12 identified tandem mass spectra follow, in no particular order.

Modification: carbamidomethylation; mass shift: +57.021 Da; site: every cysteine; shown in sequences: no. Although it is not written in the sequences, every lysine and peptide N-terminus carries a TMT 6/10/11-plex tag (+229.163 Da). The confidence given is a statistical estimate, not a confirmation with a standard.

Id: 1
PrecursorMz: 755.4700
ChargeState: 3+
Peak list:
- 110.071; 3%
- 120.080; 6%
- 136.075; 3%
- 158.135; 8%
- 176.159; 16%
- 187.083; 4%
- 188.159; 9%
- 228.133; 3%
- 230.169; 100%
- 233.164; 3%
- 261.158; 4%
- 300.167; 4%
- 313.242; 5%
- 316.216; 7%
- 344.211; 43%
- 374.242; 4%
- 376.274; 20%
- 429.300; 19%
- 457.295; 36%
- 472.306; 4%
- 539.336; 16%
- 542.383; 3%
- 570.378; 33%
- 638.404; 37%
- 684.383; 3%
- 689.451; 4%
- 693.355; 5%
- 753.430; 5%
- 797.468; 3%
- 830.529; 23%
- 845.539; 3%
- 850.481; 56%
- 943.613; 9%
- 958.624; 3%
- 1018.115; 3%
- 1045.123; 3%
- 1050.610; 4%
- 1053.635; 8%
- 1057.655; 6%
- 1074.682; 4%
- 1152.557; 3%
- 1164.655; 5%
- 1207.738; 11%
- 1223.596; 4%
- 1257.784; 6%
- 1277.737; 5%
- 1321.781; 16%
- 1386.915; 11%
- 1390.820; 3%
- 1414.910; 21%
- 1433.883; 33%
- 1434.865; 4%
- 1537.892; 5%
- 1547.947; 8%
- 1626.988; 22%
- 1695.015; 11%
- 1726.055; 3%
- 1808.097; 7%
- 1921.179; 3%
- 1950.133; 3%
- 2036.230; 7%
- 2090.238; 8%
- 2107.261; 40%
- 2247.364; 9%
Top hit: NILFIINKPDVYK
Match confidence: 99%
Other possibilities: n/a
Peaks accounted for: whole tag = 230.169; y5+ = 850.481; b1+ = 344.211; y3+ = 638.404; b2+ = 457.295; b3+ = 570.378; b5+ = 830.529; b10+ = 1626.988; b8+ = 1414.910; y1+ = 376.274; a2+ = 429.300; y2+ = 539.336; y7+ = 1321.781; y10+ = 1695.015; a8+ = 1386.915; y6+ = 1207.738; b6+ = 943.613; y9+ = 1547.947; a1+ = 316.216; y11+ = 1808.097; imm F = 120.080; b7+ = 1057.655; y4+ = 753.430; int ILF = 374.242; int LF = 261.158; int NK = 472.306; y8+ = 1434.865; int NKPD = 684.383; y12+ = 1921.179; imm Y = 136.075; int IN = 228.133; b11+ = 1726.055; a3+ = 542.383; int LF-CO = 233.164

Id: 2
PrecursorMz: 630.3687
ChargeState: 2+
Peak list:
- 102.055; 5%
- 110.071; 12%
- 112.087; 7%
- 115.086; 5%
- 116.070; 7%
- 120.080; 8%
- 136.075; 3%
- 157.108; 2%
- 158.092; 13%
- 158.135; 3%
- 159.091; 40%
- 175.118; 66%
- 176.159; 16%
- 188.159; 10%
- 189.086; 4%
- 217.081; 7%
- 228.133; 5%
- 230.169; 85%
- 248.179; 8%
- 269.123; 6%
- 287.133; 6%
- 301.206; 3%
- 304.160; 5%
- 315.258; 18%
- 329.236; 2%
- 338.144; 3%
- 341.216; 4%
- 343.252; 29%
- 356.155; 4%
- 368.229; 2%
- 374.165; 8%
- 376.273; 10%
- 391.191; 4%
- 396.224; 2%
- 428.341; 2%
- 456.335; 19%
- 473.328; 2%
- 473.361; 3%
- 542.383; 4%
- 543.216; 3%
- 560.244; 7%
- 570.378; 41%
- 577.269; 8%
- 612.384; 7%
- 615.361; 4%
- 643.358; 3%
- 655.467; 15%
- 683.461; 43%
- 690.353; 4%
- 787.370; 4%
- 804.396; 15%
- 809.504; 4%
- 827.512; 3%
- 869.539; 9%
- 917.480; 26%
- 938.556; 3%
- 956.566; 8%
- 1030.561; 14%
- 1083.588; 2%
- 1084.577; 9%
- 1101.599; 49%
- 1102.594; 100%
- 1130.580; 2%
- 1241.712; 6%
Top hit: LLNIWSER
Match confidence: 99%
Other possibilities: n/a
Peaks accounted for: whole tag = 230.169; y1+ = 175.118; b4+ = 683.461; b3+ = 570.378; imm W = 159.091; b1+ = 343.252; y7+ = 917.480; b2+ = 456.335; a1+ = 315.258; y6+ = 804.396; a4+ = 655.467; y1-NH3+ = 158.092; b5+ = 869.539; y3-NH3+ = 374.165; b6+ = 956.566; y4+ = 577.269; imm R-NH3 = 112.087; y4-NH3+ = 560.244; int SE = 217.081; y2-NH3+ = 287.133; y2+ = 304.160; int LN = 228.133; imm E = 102.055; int LNI = 341.216; int SE-CO = 189.086; y3+ = 391.191; a3+ = 542.383; y5+ = 690.353; y6-NH3+ = 787.370; b6-H2O+ = 938.556; y1-H2O+ = 157.108; a2+ = 428.341

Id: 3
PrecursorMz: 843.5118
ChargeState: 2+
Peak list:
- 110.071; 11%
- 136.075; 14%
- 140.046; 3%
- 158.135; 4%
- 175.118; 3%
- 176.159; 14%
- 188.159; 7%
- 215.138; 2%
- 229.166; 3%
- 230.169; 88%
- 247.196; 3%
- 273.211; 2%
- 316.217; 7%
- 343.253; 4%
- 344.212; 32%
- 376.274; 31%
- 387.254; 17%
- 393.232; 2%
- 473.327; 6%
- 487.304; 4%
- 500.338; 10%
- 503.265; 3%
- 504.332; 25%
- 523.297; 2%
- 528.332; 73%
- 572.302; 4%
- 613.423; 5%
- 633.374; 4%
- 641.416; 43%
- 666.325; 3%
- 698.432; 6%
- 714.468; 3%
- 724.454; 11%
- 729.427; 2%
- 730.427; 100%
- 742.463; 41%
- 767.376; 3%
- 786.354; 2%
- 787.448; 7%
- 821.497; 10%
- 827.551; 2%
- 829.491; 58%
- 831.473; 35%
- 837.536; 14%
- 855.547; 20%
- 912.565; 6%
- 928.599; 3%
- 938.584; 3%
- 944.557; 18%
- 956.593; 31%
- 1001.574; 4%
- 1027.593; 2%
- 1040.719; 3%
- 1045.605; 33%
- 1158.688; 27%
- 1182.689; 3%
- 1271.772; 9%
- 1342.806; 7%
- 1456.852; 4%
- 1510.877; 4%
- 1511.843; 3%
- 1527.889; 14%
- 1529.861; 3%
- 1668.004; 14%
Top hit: NALLTLTPEQK
Match confidence: 99%
Other possibilities: n/a
Peaks accounted for: y4+ = 730.427; whole tag = 230.169; b3+ = 528.332; b4+ = 641.416; b5+ = 742.463; y5+ = 831.473; y7+ = 1045.605; b1+ = 344.212; b7+ = 956.593; y1+ = 376.274; y8+ = 1158.688; y2+ = 504.332; b6+ = 855.547; y6+ = 944.557; a2+ = 387.254; b6-H2O+ = 837.536; b5-H2O+ = 724.454; a3+ = 500.338; y9+ = 1271.772; y10+ = 1342.806; a1+ = 316.217; a4+ = 613.423; y2-NH3+ = 487.304; y3+ = 633.374; b7-H2O+ = 938.584; b9+ = 1182.689; a5+ = 714.468; a7+ = 928.599; y7-H2O+ = 1027.593; int LT = 215.138; a6+ = 827.551

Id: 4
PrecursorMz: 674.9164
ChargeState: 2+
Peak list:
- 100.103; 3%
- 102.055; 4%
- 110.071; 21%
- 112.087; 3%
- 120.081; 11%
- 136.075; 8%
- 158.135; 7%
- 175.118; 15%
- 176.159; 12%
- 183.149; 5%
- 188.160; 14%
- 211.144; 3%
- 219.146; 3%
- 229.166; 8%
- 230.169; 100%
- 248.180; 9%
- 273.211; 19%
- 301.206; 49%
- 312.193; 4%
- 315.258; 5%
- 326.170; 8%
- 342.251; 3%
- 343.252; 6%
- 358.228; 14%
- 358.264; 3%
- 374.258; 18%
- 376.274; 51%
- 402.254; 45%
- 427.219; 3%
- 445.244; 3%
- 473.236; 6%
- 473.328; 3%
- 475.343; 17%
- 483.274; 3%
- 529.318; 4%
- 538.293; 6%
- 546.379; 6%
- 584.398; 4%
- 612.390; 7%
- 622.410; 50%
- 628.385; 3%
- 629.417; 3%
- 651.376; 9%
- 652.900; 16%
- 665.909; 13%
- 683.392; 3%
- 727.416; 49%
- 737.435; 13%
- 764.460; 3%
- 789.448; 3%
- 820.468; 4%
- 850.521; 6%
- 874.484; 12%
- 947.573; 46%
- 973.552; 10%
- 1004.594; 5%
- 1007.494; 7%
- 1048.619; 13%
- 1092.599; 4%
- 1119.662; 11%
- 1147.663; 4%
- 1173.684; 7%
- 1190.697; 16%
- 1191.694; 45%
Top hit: ATPLDFVK
Match confidence: 99%
Other possibilities: n/a
Peaks accounted for: whole tag = 230.169; y1+ = 376.274; y3+ = 622.410; b1+ = 301.206; b5+ = 727.416; y6+ = 947.573; b2+ = 402.254; a1+ = 273.211; a2+ = 374.258; y2+ = 475.343; y7+ = 1048.619; y4+ = 737.435; p-H2O++ = 665.909; b6+ = 874.484; imm F = 120.081; b7+ = 973.552; int PLD = 326.170; b4+ = 612.390; y5+ = 850.521; int PLDF = 473.236; int PL-CO = 183.149; int TPL = 312.193; a4+ = 584.398; int PL = 211.144; int TPLD = 427.219; y1-H2O+ = 358.264

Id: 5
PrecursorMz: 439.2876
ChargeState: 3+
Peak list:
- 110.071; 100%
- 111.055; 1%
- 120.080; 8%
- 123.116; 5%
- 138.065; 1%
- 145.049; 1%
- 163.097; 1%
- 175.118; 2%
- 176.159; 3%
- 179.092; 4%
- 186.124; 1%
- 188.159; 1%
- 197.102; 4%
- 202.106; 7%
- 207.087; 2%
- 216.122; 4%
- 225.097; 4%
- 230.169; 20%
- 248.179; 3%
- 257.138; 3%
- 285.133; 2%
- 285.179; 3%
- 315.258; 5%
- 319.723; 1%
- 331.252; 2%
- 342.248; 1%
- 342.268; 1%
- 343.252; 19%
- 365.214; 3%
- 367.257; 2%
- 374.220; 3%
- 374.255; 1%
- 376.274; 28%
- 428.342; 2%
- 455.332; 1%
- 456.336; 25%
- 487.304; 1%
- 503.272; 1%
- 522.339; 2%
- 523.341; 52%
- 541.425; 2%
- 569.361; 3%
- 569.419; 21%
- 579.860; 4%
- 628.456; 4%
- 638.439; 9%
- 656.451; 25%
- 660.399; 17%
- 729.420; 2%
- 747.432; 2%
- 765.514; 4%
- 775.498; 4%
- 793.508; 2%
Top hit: ILLSHFK
Match confidence: 99%
Other possibilities: n/a
Peaks accounted for: imm H = 110.071; y2+ = 523.341; y1+ = 376.274; b4+ = 656.451; b2+ = 456.336; b3+ = 569.419; whole tag = 230.169; b1+ = 343.252; y3+ = 660.399; b4-H2O+ = 638.439; imm F = 120.080; a1+ = 315.258; a4+ = 628.456; b5-H2O+ = 775.498; int SH = 225.097; a5+ = 765.514; int SH-CO = 197.102; int HF-CO = 257.138; y4++ = 374.220; y4-H2O++ = 365.214; a3+ = 541.425; int HF = 285.133; b5+ = 793.508; a2+ = 428.342; y4+ = 747.432; int SH-H2O = 207.087; y4-H2O+ = 729.420; y6++ = 487.304

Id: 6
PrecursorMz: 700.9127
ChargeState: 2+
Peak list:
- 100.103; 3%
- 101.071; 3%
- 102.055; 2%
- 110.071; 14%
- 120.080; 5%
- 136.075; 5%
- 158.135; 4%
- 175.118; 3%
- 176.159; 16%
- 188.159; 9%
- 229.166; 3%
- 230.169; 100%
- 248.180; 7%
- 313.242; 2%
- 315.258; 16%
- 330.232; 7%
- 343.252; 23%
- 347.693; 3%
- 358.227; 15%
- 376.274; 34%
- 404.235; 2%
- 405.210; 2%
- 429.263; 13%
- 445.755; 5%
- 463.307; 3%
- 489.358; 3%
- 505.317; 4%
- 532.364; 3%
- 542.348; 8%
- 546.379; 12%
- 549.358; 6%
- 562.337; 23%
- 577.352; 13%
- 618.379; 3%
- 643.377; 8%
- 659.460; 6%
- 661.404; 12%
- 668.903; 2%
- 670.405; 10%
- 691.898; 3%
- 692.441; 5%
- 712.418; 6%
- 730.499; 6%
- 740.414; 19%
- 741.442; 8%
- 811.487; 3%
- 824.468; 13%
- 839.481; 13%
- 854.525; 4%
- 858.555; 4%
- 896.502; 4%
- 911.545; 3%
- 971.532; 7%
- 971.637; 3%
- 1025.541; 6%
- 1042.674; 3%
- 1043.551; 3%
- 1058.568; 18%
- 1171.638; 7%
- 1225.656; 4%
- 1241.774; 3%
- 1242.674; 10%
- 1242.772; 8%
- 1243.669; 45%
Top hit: LSFYVGEK
Match confidence: 99%
Other possibilities: n/a
Peaks accounted for: whole tag = 230.169; y1+ = 376.274; y3+ = 562.337; b1+ = 343.252; b4+ = 740.414; y7+ = 1058.568; a1+ = 315.258; b5+ = 839.481; b3+ = 577.352; y5+ = 824.468; y4+ = 661.404; y6+ = 971.532; b7+ = 1025.541; a3+ = 549.358; a4+ = 712.418; imm Y = 136.075; imm F = 120.080; b6+ = 896.502; y2+ = 505.317; a5+ = 811.487; p-H2O++ = 691.898; imm E = 102.055

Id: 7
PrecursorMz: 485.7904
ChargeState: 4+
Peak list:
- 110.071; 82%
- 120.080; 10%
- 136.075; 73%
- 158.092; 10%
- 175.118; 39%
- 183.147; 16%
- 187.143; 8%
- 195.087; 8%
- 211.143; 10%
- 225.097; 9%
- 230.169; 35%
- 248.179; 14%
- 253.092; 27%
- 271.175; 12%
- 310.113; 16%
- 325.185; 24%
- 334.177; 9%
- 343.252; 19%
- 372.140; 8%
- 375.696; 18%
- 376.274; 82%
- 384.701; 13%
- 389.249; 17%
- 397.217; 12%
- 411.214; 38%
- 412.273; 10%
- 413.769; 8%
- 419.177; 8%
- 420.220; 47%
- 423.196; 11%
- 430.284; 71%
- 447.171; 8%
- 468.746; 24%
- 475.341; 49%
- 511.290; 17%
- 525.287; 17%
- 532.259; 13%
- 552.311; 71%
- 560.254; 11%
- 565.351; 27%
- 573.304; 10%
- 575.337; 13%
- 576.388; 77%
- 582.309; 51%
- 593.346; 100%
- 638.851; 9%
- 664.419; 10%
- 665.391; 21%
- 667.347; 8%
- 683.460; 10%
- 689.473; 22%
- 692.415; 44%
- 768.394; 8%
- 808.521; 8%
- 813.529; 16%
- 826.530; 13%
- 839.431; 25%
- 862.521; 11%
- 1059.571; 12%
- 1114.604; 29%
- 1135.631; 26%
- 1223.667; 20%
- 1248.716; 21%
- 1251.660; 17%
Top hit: LSYVLGHDHLTVK
Match confidence: 99%
Other possibilities: n/a
Peaks accounted for: b3+ = 593.346; y1+ = 376.274; imm H = 110.071; y3+ = 576.388; imm Y = 136.075; b2+ = 430.284; y2+ = 475.341; b4+ = 692.415; whole tag = 230.169; b8+ = 1114.604; int HD = 253.092; a3+ = 565.351; y8+ = 1135.631; y4+ = 689.473; y10-H2O++ = 665.391; y9+ = 1248.716; a9+ = 1223.667; b1+ = 343.252; b9+ = 1251.660; int GHD = 310.113; b3-H2O+ = 575.337; y5+ = 826.530; int LGHD = 423.196; b6+ = 862.521; b2-H2O+ = 412.273; a4+ = 664.419; int HD-CO = 225.097; int GHDH = 447.171; int GH = 195.087; y5-H2O+ = 808.521; y5++ = 413.769

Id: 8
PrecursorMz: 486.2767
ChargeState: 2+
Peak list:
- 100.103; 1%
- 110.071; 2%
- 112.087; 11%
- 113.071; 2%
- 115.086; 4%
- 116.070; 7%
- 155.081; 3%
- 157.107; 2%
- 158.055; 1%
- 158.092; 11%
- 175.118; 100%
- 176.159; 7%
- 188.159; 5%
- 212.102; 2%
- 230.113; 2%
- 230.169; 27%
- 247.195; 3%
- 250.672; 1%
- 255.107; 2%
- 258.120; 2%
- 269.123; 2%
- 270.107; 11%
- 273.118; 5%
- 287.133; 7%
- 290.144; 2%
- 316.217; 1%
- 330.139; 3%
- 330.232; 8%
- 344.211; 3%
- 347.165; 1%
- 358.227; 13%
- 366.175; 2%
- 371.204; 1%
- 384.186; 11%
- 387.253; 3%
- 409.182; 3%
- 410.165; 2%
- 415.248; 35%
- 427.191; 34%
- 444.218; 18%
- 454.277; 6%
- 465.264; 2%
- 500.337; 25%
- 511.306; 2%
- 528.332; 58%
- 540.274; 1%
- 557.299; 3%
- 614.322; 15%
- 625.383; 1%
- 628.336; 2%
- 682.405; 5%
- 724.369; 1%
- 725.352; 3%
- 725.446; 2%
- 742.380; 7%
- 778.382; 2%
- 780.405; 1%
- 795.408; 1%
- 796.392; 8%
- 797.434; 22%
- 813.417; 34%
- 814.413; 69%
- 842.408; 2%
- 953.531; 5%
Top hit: QGLPGDR
Match confidence: 99%
Other possibilities: n/a
Peaks accounted for: y1+ = 175.118; b3+ = 528.332; b2+ = 415.248; y4-NH3+ = 427.191; whole tag = 230.169; a3+ = 500.337; b6+ = 797.434; y4+ = 444.218; y6+ = 614.322; b1+ = 358.227; imm R-NH3 = 112.087; int PGD = 270.107; y1-NH3+ = 158.092; a1+ = 330.232; y2-NH3+ = 273.118; b5+ = 682.405; int PG = 155.081; y3-NH3+ = 330.139; a2+ = 387.253; y5+ = 557.299; y1-H2O+ = 157.107; y2+ = 290.144; b3-NH3+ = 511.306; b4+ = 625.383; y3+ = 347.165; b6-NH3+ = 780.405; y5-NH3+ = 540.274

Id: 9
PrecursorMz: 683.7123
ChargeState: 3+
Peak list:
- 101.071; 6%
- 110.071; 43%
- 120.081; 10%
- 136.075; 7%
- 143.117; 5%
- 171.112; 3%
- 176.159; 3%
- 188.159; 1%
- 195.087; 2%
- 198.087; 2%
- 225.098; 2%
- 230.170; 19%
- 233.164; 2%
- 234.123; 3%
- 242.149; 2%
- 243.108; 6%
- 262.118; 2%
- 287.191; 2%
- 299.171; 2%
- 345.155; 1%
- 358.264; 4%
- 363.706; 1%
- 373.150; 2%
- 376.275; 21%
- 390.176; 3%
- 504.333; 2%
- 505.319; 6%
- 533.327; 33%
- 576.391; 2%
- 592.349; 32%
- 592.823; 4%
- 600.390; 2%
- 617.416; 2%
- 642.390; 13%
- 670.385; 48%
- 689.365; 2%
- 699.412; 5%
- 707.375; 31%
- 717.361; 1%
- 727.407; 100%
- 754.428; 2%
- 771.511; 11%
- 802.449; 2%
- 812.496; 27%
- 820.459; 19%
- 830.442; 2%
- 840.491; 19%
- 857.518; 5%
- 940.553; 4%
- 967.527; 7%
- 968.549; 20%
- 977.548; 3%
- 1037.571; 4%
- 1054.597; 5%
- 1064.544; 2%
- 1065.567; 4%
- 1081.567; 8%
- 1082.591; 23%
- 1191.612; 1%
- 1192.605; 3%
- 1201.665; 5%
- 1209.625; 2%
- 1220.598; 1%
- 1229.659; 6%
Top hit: GVFHGIQNFLDSEK
Match confidence: 99%
Other possibilities: n/a
Peaks accounted for: b5+ = 727.407; b4+ = 670.385; imm H = 110.071; b3+ = 533.327; y3+ = 592.349; y4+ = 707.375; a6+ = 812.496; b8+ = 1082.591; y1+ = 376.275; b7+ = 968.549; b6+ = 840.491; whole tag = 230.170; y5+ = 820.459; a4+ = 642.390; imm F = 120.081; y7+ = 1081.567; y6+ = 967.527; imm Q = 101.071; b9+ = 1229.659; y2+ = 505.319; int QN = 243.108; a8+ = 1054.597; a9+ = 1201.665; a5+ = 699.412; int GI-CO = 143.117; a2+ = 358.264; b8-NH3+ = 1065.567; a7+ = 940.553; y8-NH3+ = 1192.605; int GI = 171.112; int NF-CO = 234.123; int QNF = 390.176; b1+ = 287.191; y4-H2O+ = 689.365; int HG = 195.087; y8+ = 1209.625; int NF = 262.118; int GIQ = 299.171; y7-NH3+ = 1064.544; int IQ = 242.149; y5-H2O+ = 802.449; y8-H2O+ = 1191.612

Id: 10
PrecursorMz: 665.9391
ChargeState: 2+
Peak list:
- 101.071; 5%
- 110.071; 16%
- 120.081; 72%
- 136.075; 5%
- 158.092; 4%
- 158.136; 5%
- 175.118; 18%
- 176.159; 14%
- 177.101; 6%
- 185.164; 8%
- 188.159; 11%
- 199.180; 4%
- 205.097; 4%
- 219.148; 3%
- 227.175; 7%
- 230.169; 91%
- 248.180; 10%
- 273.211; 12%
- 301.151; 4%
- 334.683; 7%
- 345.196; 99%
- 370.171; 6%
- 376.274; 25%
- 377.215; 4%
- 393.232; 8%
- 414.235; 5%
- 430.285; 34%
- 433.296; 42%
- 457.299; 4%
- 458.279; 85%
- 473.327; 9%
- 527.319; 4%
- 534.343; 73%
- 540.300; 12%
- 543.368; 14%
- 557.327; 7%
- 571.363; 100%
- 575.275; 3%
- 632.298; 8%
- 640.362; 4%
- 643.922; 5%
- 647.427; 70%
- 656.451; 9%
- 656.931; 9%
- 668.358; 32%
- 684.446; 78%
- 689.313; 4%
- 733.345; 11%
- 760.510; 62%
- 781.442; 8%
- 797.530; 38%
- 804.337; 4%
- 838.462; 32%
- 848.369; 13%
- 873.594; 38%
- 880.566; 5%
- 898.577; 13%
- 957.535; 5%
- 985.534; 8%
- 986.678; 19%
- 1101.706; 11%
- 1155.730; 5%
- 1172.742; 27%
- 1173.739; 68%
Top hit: DIIIITGK
Match confidence: 99%
Other possibilities: n/a
Peaks accounted for: b3+ = 571.363; b1+ = 345.196; whole tag = 230.169; b2+ = 458.279; b4+ = 684.446; y3+ = 534.343; y4+ = 647.427; y5+ = 760.510; y2+ = 433.296; y6+ = 873.594; b5+ = 797.530; a2+ = 430.285; y1+ = 376.274; y7+ = 986.678; a3+ = 543.368; b6+ = 898.577; p-H2O++ = 656.931; a4+ = 656.451; int II = 227.175; b6-H2O+ = 880.566; int II-CO = 199.180

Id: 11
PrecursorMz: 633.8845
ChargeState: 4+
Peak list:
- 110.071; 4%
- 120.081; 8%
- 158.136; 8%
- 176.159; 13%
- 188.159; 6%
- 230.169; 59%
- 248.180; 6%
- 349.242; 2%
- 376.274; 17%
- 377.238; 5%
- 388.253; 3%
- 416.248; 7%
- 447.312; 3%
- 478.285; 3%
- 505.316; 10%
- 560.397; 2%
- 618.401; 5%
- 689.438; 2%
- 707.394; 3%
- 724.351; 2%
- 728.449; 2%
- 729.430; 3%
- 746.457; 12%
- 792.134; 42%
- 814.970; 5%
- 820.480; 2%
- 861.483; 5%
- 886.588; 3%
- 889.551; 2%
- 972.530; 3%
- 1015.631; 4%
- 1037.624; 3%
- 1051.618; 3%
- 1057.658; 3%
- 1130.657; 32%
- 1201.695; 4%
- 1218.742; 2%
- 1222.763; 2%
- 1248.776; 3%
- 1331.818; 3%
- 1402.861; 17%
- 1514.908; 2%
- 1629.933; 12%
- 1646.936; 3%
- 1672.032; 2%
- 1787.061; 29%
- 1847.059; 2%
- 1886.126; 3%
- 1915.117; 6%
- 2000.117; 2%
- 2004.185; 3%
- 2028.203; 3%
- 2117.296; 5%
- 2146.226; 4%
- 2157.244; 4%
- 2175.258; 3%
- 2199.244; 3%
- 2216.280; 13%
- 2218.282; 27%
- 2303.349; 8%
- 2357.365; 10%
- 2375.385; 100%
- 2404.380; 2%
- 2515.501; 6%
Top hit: WLKEDALKDQIEK
Match confidence: 99%
Other possibilities: n/a
Peaks accounted for: whole tag = 230.169; b5+ = 1130.657; b9+ = 1787.061; y1+ = 376.274; y8+ = 1402.861; y4+ = 746.457; y2+ = 505.316; b1+ = 416.248; b10+ = 1915.117; y10-H2O++ = 814.970; y3+ = 618.401; y5+ = 861.483; b4+ = 1015.631; b12+ = 2157.244; b6+ = 1201.695; b3+ = 886.588; y11+ = 2004.185; y4-NH3+ = 729.430; y7+ = 1331.818; a1+ = 388.253; b11+ = 2028.203; y10+ = 1646.936; y6+ = 1218.742; y4-H2O+ = 728.449; b8+ = 1672.032

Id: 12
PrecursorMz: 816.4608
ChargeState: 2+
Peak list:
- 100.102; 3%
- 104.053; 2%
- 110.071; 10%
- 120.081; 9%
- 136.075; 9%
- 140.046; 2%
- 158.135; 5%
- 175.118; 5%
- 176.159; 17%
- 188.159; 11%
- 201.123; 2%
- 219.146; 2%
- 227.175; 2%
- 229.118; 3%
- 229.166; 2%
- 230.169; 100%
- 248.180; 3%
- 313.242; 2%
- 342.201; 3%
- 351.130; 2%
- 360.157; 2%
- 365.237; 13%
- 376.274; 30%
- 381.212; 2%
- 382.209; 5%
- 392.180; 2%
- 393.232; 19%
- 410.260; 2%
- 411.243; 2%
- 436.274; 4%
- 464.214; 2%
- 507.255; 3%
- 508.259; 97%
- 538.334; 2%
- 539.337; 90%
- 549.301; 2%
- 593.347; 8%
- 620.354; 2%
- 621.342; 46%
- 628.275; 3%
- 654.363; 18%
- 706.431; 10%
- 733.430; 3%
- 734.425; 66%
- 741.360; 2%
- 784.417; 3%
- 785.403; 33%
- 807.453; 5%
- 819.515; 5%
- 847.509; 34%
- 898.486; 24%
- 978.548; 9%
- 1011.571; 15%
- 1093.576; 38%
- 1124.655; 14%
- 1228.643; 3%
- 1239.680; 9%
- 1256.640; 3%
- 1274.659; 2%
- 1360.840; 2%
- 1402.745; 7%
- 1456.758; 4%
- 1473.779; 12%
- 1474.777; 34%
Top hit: YDLLIMDYK
Match confidence: 99%
Other possibilities: n/a
Peaks accounted for: whole tag = 230.169; b2+ = 508.259; y2+ = 539.337; b4+ = 734.425; b3+ = 621.342; b7+ = 1093.576; b5+ = 847.509; y4+ = 785.403; y1+ = 376.274; y5+ = 898.486; b1+ = 393.232; y3+ = 654.363; y6+ = 1011.571; y7+ = 1124.655; a1+ = 365.237; a4+ = 706.431; y8+ = 1239.680; b6+ = 978.548; imm Y = 136.075; a3+ = 593.347; a5+ = 819.515; p-H2O++ = 807.453; b8+ = 1256.640; int DLL = 342.201; int DL = 229.118; a8+ = 1228.643; int LL = 227.175; imm M = 104.053; int DL-CO = 201.123; int IMD = 360.157

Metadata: The sample was obtained from Nematostella vectensis. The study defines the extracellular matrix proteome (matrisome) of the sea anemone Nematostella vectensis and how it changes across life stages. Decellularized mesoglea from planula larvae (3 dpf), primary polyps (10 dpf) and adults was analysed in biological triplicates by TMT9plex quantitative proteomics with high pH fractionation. Digestion: trypsin. Note that the instrument was Q Exactive.